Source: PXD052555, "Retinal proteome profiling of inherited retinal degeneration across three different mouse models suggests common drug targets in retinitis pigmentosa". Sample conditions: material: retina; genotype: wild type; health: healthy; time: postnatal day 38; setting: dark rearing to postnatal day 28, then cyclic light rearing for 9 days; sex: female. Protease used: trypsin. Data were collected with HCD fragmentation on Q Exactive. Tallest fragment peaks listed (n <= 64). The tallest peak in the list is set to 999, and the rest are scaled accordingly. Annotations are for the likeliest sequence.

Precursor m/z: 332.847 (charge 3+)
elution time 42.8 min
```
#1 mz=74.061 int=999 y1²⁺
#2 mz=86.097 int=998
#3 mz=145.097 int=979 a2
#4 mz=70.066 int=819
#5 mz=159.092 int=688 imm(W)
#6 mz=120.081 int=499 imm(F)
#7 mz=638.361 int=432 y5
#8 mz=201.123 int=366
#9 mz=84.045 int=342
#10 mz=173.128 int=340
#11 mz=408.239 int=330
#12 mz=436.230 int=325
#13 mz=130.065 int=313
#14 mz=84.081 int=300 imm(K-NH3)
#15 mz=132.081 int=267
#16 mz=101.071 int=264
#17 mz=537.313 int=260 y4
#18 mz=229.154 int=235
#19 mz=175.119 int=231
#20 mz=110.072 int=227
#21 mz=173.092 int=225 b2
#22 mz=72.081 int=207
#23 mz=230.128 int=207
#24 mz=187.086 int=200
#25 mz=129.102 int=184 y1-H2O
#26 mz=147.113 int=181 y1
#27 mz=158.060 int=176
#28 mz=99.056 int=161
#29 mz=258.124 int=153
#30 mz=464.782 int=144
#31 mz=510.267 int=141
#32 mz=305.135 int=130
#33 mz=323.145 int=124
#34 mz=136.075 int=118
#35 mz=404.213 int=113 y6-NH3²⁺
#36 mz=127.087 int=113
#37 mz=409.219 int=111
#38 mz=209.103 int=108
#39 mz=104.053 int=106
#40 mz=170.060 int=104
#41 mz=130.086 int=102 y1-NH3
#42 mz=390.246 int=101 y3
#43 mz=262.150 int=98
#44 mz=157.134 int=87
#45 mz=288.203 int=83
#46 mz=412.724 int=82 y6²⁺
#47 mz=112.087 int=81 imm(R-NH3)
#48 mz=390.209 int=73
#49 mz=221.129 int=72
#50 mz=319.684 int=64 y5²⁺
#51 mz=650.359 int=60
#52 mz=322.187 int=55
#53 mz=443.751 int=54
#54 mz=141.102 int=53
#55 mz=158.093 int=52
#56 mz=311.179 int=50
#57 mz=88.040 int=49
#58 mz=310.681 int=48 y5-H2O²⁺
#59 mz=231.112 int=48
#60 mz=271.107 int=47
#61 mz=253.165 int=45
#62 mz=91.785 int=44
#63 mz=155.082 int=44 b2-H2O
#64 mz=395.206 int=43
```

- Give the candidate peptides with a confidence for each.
  TAWTFSRK
Match probability: 99%

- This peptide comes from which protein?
  Lactoylglutathione lyase (Glo1, Q9CPU0), residues 89 to 96.

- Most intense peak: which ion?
  m/z 74.061 represents y1²⁺, namely the last residue (K), charge 2+.

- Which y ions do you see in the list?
  y1, y3, y4, y5 and y6.

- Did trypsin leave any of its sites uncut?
  1 skipped, after R7.